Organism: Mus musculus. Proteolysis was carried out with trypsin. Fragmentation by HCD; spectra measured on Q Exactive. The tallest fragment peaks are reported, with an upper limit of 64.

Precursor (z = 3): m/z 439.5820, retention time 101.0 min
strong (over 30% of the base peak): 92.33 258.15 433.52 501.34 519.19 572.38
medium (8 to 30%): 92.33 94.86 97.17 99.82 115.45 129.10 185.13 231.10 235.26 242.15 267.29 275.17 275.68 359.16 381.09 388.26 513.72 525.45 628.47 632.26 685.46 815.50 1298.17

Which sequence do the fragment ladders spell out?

From precursor m/z 439.5820 and charge 3+, the neutral mass comes to 1315.724 Da.

y ions in order from the C-terminus, measured from water plus a proton (19.018):
y2 275.17: +256.15 = possibly K + Q
y3 388.26: +113.09 = L/I
y4 501.34: +113.08 = L/I
y5 572.38: +71.04 = A
y6 685.46: +113.08 = L/I
From the last y ion to the whole peptide (MH+): 631.27 = unidentified residues

In the b series, reading runs from the N-terminus and begins at a proton (1.007):
b2 231.10: +230.09 = possibly E + T, or M + V
b3 359.16: +128.06 = Q
b4 519.19: +160.03 = C(+57.02)
b5 632.26: +113.07 = L/I

What the steps support is [230.09 Da]QC(cam)LLALL[256.15 Da]; they leave the rest open. L stands for leucine or isoleucine, which have the same mass.

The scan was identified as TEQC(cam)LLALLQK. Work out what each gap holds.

TE weighs 230.090, for the gap of 230.09.
QK weighs 256.154, for the gap of 256.15.
Peptide mass: 1315.717 Da (calculated).

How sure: confident, 99%
Fragment assignments: y2+ at 275.17, y3+ at 388.26, y4+ at 501.34, y5+ at 572.38, y6+ at 685.46, b2+ at 231.10, b3+ at 359.16, b4+ at 519.19, b5+ at 632.26, y1-H2O+ at 129.10, y2-NH3+ at 258.15, int. LA at 185.13, int. LQ at 242.15